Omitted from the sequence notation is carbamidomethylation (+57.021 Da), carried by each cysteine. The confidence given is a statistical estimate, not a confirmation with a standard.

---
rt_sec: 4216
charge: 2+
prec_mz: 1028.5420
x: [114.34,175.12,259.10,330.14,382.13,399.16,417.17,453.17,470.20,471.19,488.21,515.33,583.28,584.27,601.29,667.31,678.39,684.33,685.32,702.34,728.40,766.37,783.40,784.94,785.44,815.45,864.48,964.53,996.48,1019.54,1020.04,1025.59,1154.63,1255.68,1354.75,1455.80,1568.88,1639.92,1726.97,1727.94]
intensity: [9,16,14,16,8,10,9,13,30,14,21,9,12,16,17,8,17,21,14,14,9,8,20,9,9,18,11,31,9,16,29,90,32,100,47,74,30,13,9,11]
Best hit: SGNASALTVTEPIHYQLVR - firm
Molecular formula: C90H146N26O29
Theoretical neutral mass: 2055.0749 Da
Precursor error: -2.7 ppm
Share of listed intensity explained: 85%
Bond coverage: 13 of 18
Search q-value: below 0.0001
Protein match: 5'-nucleotidase SurE (surE, A0A3E4KSM7)
Residues: 44-62
Protein's organism: Bacteroides intestinalis
Precursor neutral mass: 2055.069 Da
Residues whose order the peaks leave open: S1-N3, P12-I13, Q16-V18
Annotated peaks: y1 at 175.12; b3 at 259.10; b4 at 330.14; b5-H2O at 399.16; b5 at 417.17; b6-H2O at 470.20; b6-NH3 at 471.19; b6 at 488.21; y4 at 515.33; b7-H2O at 583.28; b7-NH3 at 584.27; b7 at 601.29; y5 at 678.39; b8-H2O at 684.33; b8 at 702.34; y12²⁺ at 728.40; b9-H2O at 783.40; y13²⁺ at 784.94; y13²⁺ iso1 at 785.44; y6 at 815.45; parent-H2O²⁺ at 1019.54; parent-NH3²⁺ at 1020.04; y8 at 1025.59; y9 at 1154.63; y10 at 1255.68; y11 at 1354.75; y12 at 1455.80; y13 at 1568.88; y14 at 1639.92

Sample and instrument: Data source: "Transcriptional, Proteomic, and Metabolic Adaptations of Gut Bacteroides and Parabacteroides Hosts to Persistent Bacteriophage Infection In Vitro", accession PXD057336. The proteins were cleaved with trypsin. How were the spectra acquired? On Orbitrap Exploris 480, using HCD.